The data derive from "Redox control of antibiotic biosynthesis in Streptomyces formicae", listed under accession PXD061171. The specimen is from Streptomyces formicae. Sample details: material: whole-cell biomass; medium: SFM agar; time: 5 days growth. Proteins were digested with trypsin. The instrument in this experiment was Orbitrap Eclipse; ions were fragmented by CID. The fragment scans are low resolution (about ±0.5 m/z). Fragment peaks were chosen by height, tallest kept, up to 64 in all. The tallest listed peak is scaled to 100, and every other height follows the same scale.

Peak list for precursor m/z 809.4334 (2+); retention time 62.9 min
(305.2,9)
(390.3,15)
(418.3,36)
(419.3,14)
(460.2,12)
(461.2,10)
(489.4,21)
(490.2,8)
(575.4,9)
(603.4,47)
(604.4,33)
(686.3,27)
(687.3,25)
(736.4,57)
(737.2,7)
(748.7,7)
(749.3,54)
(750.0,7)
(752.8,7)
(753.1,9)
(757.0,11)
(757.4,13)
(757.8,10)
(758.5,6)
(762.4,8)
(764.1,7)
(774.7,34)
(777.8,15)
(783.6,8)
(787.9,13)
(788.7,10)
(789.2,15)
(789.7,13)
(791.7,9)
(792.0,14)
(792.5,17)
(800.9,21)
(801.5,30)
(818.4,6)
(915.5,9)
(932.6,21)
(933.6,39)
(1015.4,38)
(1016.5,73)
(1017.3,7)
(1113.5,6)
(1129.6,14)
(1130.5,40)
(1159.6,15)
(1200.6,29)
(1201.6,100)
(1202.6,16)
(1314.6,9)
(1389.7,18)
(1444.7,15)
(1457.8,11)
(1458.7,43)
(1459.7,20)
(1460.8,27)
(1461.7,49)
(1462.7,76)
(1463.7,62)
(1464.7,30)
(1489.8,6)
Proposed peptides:
1. (+304.21)-IANPTMPEVGER (0.99)
Mods: a TMTpro tag on the N-terminus | Precursor mass error: +0.3 ppm | Explained intensity: 24% | Protein: Polyribonucleotide nucleotidyltransferase (pnp, A0ABY3WHJ1) | Location: 642-653 | Precursor neutral mass: 1616.852 Da | Peptide ends: one end was not made by the enzyme
Fragment annotation: a1 at 390.3 | b1 at 418.3 | b1 M+1 at 419.3 | y4 at 460.2 | b2 at 489.4 | b2 M+1 at 490.2 | a3 at 575.4 | b3 at 603.4 | y6 at 686.3 | b5-H2O at 783.6 | b5 at 801.5 | b6-NH3 at 915.5 | b6 at 932.6 | y9 at 1015.4 | y10 at 1129.6 | y11 at 1200.6 | b10 at 1314.6